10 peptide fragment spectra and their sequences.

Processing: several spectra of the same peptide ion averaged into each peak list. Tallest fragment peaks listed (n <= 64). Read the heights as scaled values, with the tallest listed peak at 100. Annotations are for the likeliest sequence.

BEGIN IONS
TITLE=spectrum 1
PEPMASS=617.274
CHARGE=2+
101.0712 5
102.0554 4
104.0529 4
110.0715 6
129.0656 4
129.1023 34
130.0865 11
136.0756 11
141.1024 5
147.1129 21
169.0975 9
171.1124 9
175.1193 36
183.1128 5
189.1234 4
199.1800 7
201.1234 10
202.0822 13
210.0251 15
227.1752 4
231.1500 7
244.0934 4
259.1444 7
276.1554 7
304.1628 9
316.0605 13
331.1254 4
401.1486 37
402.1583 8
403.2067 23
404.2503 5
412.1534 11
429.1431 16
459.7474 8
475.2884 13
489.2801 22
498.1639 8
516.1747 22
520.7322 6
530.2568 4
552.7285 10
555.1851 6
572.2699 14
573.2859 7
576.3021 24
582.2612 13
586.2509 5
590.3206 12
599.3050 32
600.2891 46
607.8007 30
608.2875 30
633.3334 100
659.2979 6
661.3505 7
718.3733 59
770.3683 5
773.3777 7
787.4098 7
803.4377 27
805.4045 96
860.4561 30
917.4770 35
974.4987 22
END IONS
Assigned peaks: 102.0554 (imm. E), 129.1023 (y1-H2O), 130.0865 (y1-NH3), 147.1129 (y1), 244.0934 (internal GAD), 276.1554 (y2), 316.0605 (b3), 331.1254 (internal SGAD), 401.1486 (a4), 402.1583 (a4 13C), 403.2067 (y8++), 404.2503 (y3), 429.1431 (b4), 459.7474 (y9++), 475.2884 (y4), 498.1639 (b5-H2O), 516.1747 (b5), 555.1851 (b6-H2O), 573.2859 (y5-NH3), 590.3206 (y5), 661.3505 (y6), 718.3733 (y7), 805.4045 (y8)
Top hit: C[Pyro-carbamidomethyl]GDISGADAKEK
Conf.: 99%
Calculated mass: 1232.5343 Da; Organism: Escherichia coli

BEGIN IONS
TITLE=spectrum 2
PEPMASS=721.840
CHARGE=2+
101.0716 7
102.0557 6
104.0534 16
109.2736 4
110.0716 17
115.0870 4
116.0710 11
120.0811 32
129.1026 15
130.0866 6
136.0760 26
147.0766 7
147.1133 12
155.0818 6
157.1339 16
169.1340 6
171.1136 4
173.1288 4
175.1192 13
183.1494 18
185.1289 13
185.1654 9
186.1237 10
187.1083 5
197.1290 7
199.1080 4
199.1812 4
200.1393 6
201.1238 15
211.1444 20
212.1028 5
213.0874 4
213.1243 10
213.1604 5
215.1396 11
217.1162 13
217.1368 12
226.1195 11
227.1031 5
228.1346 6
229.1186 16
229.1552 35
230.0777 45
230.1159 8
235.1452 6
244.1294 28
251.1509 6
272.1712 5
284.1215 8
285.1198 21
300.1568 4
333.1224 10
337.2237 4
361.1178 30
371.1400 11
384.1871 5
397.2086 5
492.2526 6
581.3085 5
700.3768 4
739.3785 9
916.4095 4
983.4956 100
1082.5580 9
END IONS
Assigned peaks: 104.0534 (imm. M), 120.0811 (imm. F), 175.1192 (y1), 230.0777 (b3), 333.1224 (a4), 361.1178 (b4), 492.2526 (y9++), 581.3085 (y5), 739.3785 (y7), 983.4956 (y9), 1082.5580 (y10)
Top hit: DGGMVPFSAFATSR
Conf.: 90%
Calculated mass: 1441.6660 Da; Organism: Escherichia coli

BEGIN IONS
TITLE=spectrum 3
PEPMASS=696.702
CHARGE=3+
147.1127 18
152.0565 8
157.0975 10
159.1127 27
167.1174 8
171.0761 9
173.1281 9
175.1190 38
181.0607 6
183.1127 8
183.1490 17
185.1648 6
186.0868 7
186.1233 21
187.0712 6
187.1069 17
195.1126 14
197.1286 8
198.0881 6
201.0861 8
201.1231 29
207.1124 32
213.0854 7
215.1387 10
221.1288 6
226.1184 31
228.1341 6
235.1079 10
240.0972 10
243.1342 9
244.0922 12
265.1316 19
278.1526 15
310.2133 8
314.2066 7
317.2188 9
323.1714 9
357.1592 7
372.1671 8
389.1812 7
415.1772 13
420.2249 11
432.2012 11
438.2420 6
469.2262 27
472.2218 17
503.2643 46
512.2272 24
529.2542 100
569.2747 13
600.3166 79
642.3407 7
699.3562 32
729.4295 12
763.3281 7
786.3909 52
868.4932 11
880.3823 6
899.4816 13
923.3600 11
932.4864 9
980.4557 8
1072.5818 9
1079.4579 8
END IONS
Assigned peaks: 175.1190 (y1), 207.1124 (a2), 235.1079 (b2), 265.1316 (y4++), 310.2133 (internal PLV), 415.1772 (y3-NH3), 420.2249 (b4), 432.2012 (y3), 512.2272 (y4-NH3), 529.2542 (y4), 642.3407 (y5), 699.3562 (y6), 729.4295 (b7), 786.3909 (y7), 899.4816 (y8)
Top hit: AYGKPLVSTSANLSGLPPC[Carbamidomethyl]R
Conf.: 99%
Calculated mass: 2087.0834 Da; Organism: Escherichia coli

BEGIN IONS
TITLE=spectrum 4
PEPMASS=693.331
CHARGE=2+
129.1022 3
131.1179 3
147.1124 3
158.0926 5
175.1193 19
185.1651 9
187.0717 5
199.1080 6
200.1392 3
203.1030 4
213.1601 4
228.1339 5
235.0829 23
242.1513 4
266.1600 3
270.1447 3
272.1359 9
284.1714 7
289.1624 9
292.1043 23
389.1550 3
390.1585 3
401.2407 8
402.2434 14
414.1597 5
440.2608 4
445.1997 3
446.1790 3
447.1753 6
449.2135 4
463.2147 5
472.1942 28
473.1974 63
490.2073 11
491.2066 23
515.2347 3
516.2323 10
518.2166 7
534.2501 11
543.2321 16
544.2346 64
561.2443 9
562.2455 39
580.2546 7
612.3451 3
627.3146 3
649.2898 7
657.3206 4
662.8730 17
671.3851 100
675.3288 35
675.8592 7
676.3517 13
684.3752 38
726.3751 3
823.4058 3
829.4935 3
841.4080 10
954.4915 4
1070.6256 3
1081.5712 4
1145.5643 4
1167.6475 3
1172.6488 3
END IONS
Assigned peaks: 129.1022 (y1-H2O), 147.1124 (y1), 187.0717 (b2), 266.1600 (y2-H2O), 284.1714 (y2), 414.1597 (b5-H2O), 627.3146 (y5), 726.3751 (y6), 823.4058 (y7-H2O), 841.4080 (y7), 954.4915 (y8)
Top hit: DASGTIN[Deamidated]VDIDHK
Conf.: 90%
Calculated mass: 1384.6470 Da; Organism: Escherichia coli

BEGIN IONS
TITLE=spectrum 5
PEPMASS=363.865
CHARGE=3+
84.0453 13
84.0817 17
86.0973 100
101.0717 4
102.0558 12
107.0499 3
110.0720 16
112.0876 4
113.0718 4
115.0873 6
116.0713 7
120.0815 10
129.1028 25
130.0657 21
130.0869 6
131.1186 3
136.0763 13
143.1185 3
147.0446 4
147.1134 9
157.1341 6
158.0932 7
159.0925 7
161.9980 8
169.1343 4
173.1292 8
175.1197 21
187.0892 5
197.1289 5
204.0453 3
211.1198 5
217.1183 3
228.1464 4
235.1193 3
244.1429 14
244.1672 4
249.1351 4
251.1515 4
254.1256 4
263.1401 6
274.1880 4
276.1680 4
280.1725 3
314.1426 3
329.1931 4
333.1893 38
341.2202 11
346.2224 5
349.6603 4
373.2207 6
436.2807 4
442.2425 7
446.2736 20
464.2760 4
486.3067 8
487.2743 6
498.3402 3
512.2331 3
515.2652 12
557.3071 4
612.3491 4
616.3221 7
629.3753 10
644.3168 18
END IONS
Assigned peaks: 84.0453 (imm. E-H2O), 86.0973 (imm. L/I), 102.0558 (imm. E), 112.0876 (imm. R-NH3), 158.0932 (y1-NH3), 159.0925 (imm. W), 175.1197 (y1), 211.1198 (b2-NH3), 228.1464 (b2), 249.1351 (b4-H2O++), 276.1680 (y2), 329.1931 (b3), 333.1893 (y3), 446.2736 (y4), 557.3071 (y5-H2O), 616.3221 (a5), 644.3168 (b5)
Top hit: ARTWELGTR
Conf.: 99%
Calculated mass: 1088.5727 Da; Organism: Escherichia coli

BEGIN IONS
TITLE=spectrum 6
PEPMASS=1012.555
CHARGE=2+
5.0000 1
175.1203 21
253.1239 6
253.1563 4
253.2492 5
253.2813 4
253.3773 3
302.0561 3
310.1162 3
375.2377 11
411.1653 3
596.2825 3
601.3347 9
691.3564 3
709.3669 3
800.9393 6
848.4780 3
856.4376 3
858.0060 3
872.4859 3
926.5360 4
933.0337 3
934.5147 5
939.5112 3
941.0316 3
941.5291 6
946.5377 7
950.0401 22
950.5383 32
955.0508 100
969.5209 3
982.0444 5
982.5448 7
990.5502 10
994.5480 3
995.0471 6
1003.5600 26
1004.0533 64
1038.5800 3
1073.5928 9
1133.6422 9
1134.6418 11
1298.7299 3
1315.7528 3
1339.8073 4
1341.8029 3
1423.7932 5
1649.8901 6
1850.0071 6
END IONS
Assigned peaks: 175.1203 (y1), 310.1162 (b3), 375.2377 (y3), 411.1653 (b4), 596.2825 (b6), 601.3347 (y5), 691.3564 (b7-H2O), 709.3669 (b7), 856.4376 (b8), 858.0060 (y15++), 926.5360 (y16++), 939.5112 (y8-NH3), 941.5291 (a9), 946.5377 (y17-NH3++), 955.0508 (y17++), 969.5209 (b9), 1003.5600 (precursor-H2O++), 1004.0533 (precursor-NH3++), 1038.5800 (y9-NH3), 1298.7299 (y11-NH3), 1315.7528 (y11), 1423.7932 (b13), 1649.8901 (b15), 1850.0071 (b17)
Top hit: DGHTGKLFIVQARPETVR
Conf.: 99%
Calculated mass: 2023.0963 Da; Organism: Escherichia coli

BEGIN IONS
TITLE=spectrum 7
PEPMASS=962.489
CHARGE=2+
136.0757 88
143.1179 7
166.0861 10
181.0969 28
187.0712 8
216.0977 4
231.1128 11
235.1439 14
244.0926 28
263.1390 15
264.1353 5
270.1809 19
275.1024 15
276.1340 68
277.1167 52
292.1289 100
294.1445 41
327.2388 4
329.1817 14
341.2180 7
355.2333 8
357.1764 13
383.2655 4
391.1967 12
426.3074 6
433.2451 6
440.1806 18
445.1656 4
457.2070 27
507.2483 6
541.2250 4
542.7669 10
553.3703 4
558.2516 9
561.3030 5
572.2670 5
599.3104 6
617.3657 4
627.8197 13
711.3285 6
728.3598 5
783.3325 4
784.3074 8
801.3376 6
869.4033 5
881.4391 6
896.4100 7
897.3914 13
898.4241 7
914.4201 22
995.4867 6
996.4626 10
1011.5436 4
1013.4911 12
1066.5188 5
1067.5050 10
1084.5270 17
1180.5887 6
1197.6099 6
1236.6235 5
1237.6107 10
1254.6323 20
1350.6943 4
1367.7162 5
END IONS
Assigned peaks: 136.0757 (imm. Y), 166.0861 (y1), 187.0712 (b2), 216.0977 (a3), 244.0926 (b3), 270.1809 (internal GLV), 277.1167 (y2-H2O), 329.1817 (a4), 341.2180 (internal VALG), 355.2333 (internal ALGL), 357.1764 (b4), 383.2655 (internal LGLV), 433.2451 (internal GLVY), 440.1806 (y3-H2O), 445.1656 (internal NTDN), 572.2670 (b6), 783.3325 (b8-H2O), 784.3074 (b8-NH3), 801.3376 (b8), 896.4100 (b9-H2O), 897.3914 (b9-NH3), 914.4201 (b9), 995.4867 (b10-H2O), 996.4626 (b10-NH3), 1013.4911 (b10), 1066.5188 (b11-H2O), 1067.5050 (b11-NH3), 1084.5270 (b11), 1180.5887 (b12-NH3), 1197.6099 (b12), 1236.6235 (b13-H2O), 1237.6107 (b13-NH3), 1254.6323 (b13), 1350.6943 (b14-NH3), 1367.7162 (b14)
Top hit: DAGINTDNIVALGLVYQ[Deamidated]F
Conf.: 99%
Calculated mass: 1922.9626 Da; Organism: Escherichia coli

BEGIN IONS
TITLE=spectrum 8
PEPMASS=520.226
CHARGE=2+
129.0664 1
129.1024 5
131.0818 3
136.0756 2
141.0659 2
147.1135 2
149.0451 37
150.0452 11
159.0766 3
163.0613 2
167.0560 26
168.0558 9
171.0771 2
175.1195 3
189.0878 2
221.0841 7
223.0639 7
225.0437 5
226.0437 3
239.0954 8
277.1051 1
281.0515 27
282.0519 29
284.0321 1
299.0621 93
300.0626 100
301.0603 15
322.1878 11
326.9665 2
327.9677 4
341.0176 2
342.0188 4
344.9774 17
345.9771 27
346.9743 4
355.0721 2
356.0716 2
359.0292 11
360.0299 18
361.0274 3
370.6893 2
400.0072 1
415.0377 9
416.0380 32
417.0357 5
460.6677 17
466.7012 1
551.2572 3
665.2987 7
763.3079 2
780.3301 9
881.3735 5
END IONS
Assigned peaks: 131.0818 (a2), 141.0659 (b2-H2O), 159.0766 (b2), 175.1195 (y1), 322.1878 (y2), 551.2572 (y4), 665.2987 (y5), 763.3079 (y6-NH3), 780.3301 (y6), 881.3735 (y7)
Top hit: ASTDNNDFR
Conf.: 90%
Calculated mass: 1038.4367 Da

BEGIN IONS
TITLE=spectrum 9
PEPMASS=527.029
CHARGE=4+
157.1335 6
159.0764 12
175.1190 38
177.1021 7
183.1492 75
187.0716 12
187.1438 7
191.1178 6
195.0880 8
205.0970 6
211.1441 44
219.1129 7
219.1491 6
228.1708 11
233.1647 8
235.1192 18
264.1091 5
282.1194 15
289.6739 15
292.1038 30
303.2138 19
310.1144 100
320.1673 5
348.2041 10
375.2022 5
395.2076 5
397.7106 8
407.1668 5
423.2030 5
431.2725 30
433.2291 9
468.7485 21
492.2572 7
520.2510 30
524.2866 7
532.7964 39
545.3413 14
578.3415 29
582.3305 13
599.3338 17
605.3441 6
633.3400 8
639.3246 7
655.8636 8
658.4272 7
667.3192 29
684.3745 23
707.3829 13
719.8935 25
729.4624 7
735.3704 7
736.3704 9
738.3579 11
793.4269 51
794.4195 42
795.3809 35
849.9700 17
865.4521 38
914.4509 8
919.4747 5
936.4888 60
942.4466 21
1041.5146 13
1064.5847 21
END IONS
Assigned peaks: 159.0764 (internal AS), 175.1190 (y1), 177.1021 (internal GF-CO), 183.1492 (internal PL-CO), 191.1178 (internal FA-CO), 195.0880 (internal GH), 205.0970 (internal GF), 211.1441 (internal PL), 219.1129 (internal FA), 228.1708 (internal VK), 235.1192 (internal HP), 282.1194 (a3), 289.6739 (y4++), 292.1038 (b3-H2O), 303.2138 (y2), 310.1144 (b3), 348.2041 (internal HPL), 375.2022 (internal AGFV), 397.7106 (y6++), 407.1668 (b4), 423.2030 (internal FAGF), 431.2725 (y3), 433.2291 (y7++), 468.7485 (y8++), 492.2572 (a5), 520.2510 (b5), 524.2866 (y9-NH3++), 532.7964 (y9++), 578.3415 (y4), 582.3305 (y10++), 599.3338 (y16+++), 633.3400 (internal PLFAGF), 639.3246 (a6), 655.8636 (y11++), 667.3192 (b6), 684.3745 (y12++), 707.3829 (y5), 719.8935 (y13++), 738.3579 (b7), 793.4269 (y14++), 794.4195 (y6), 795.3809 (b8), 849.9700 (y15++), 865.4521 (y7), 914.4509 (a9), 936.4888 (y8), 942.4466 (b9), 1041.5146 (b10), 1064.5847 (y9)
Top hit: DGHPLFAGFVKAASEFQKR
Conf.: 99%
Calculated mass: 2104.0854 Da; Organism: Escherichia coli

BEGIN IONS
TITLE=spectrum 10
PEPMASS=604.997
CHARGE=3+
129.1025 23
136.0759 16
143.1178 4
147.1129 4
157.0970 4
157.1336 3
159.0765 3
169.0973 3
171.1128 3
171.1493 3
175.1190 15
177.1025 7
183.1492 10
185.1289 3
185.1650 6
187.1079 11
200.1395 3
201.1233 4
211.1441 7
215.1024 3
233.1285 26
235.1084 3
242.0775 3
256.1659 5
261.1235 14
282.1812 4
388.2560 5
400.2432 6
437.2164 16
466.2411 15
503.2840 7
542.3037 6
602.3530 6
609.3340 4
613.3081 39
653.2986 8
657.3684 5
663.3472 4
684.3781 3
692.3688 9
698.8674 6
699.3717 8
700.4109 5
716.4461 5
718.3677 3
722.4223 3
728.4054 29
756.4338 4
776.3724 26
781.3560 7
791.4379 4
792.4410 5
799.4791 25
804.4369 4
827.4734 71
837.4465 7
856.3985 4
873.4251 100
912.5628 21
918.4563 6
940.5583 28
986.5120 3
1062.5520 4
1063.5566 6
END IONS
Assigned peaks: 136.0759 (imm. Y), 143.1178 (internal AV-CO), 159.0765 (b2), 171.1128 (internal AV), 175.1190 (y1), 183.1492 (internal IP-CO), 211.1441 (internal IP), 233.1285 (internal PY-CO), 235.1084 (internal YA), 261.1235 (internal PY), 437.2164 (y7++), 466.2411 (y4), 613.3081 (y5), 657.3684 (b7), 700.4109 (a8), 728.4054 (b8), 776.3724 (y6), 792.4410 (y14++), 799.4791 (a9), 827.4734 (b9), 856.3985 (y7-NH3), 873.4251 (y7), 912.5628 (a10), 940.5583 (b10), 986.5120 (y8)
Top hit: ASAGRITAVIPYFGYAR
Conf.: 99%
Calculated mass: 1811.9683 Da; Organism: Escherichia coli

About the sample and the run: organism=Escherichia coli. Precursor fragmentation: HCD.